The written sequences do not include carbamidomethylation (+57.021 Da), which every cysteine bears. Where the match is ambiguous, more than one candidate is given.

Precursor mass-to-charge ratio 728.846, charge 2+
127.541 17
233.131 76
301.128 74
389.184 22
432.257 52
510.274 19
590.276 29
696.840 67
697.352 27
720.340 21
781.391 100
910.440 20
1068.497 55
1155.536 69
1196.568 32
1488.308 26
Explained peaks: 432.26 = y3+ +ERK, 781.39 = y6+ +PHD, 910.44 = y7+ +E, 1068.50 = y9+ +SA, 1196.57 = y10+ +Q, 389.18 = b3+ +M(ox)IQ, 590.28 = y10-NH3++, 233.13 = a2+, 720.34 = p-NH3++
ID: M(ox)IQSAEPHDERK
Match confidence: good
Formula: C59H97N19O22S
Calculated mass: 1455.6776 Da
Share of listed intensity explained: 58%
Bonds covered: 5 of 11
Source protein: Aspartate--tRNA ligase, cytoplasmic (100122479, A0A7M7G7E5)
Protein positions: 58-69
Taxon: Nasonia vitripennis
Measured neutral mass: 1455.677 Da
Order not fixed by the main ion series: M1-I2, S4-A5, P7-D9, E10-K12

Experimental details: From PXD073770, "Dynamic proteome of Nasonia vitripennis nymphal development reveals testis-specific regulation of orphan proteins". Sample source (organism): Nasonia vitripennis. Digested with trypsin. Spectra from Q Exactive HF.